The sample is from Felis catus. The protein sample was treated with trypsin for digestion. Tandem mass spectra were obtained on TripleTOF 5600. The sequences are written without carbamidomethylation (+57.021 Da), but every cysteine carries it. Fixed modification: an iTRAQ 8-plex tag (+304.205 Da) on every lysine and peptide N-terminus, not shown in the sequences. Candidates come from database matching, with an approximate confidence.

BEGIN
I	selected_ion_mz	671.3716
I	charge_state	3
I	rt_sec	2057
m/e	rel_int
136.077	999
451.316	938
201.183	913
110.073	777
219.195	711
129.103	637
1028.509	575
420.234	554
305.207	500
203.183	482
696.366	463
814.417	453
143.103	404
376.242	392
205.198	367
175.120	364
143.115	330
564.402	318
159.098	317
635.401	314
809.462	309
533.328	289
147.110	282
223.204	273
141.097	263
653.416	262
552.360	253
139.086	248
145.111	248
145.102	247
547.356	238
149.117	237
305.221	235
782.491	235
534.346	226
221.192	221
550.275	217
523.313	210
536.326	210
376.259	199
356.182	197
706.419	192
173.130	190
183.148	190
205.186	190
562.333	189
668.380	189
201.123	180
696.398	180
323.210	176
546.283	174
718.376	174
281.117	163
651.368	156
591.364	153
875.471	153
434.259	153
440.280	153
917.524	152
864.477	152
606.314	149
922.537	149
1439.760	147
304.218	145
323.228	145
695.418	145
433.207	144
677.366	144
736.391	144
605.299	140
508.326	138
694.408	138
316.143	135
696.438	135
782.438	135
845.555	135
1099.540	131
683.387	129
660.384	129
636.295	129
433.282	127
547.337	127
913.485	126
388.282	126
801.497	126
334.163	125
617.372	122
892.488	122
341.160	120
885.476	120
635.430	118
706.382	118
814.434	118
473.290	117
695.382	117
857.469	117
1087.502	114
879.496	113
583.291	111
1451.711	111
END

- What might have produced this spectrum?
  * AWHDVDALFTTK 0.99

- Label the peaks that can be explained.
  immonium H: 110.07
b1: 376.24
y1: 451.32
y2-H2O: 534.35
b7++: 550.28
y2: 552.36
b2: 562.33
y3-H2O: 635.40
y3: 653.42
b4: 814.42
b5: 913.49
b6: 1028.51
b7: 1099.54

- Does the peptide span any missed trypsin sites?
  The peptide contains none.